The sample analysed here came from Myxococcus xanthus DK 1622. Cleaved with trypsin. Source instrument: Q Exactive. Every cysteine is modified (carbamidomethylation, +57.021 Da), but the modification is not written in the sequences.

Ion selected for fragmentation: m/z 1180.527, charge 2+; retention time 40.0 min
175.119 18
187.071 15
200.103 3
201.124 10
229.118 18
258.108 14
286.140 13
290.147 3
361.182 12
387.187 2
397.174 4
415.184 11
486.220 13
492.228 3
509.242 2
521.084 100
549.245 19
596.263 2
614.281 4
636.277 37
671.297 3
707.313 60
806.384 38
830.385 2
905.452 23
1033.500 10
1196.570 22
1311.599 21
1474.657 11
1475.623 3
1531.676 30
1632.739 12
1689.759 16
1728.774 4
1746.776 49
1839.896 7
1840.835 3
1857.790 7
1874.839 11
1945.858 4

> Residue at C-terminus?
R (arginine).

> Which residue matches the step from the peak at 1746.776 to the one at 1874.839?
The distance between the peaks is 128.063, which fits the residue mass of glutamine (Q), 128.059.

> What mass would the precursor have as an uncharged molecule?
2359.039 Da, calculated as (m/z − 1.00728) × 2.

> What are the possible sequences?
DLGEAQGGTGYDYQVVASGMADR - 99%

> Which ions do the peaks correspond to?
707.313: y7, 1746.776: y17, 806.384: y8, 636.277: y6, 1531.676: y14, 905.452: y9, 1196.570: y11, 1311.599: y12, 549.245: y5, 175.119: y1, 229.118: b2, 1689.759: y16, 187.071: internal-GE, 258.108: internal-GEA, 286.140: b3, 486.220: b5, 361.182: y3, 1632.739: y15, 1474.657: y13, 415.184: b4, 1874.839: y18, 1033.500: y10, 201.124: a2, 1857.790: y18-17, 614.281: b6, 1945.858: y19, 1728.774: y17-18, 397.174: b4-18, 290.147: y2, 200.103: internal-AQ, 492.228: y4, 671.297: b7, 387.187: a4, 596.263: b6-18